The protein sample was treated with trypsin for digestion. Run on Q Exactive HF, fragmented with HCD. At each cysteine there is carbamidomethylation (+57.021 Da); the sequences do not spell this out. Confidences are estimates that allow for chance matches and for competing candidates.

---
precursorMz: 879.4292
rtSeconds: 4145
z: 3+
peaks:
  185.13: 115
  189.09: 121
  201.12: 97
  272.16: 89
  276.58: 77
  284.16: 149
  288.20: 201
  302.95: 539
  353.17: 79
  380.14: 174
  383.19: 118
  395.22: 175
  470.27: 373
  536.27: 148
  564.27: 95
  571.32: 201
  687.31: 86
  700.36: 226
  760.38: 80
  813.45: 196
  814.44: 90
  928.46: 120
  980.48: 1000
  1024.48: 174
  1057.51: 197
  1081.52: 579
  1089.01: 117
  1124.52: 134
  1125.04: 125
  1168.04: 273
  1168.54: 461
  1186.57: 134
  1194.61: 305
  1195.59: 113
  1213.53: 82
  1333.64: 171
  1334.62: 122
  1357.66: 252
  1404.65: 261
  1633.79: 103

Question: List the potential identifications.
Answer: TSLSAEDAEVTKAFEEDIETPPTR (probable, 90%)

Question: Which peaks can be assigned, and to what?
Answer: b2 (189.09), int SL (201.12), int LSA (272.16), b3-H2O (284.16), y4 (470.27), y5 (571.32), y6 (700.36), y7 (813.45), y8 (928.46), y18^2 (1024.48), y9 (1057.51), y19^2 (1089.01), y20^2 (1124.52), y21^2 (1168.04), y10-H2O (1168.54), y10 (1186.57), y11 (1333.64), y12 (1404.65), y14 (1633.79)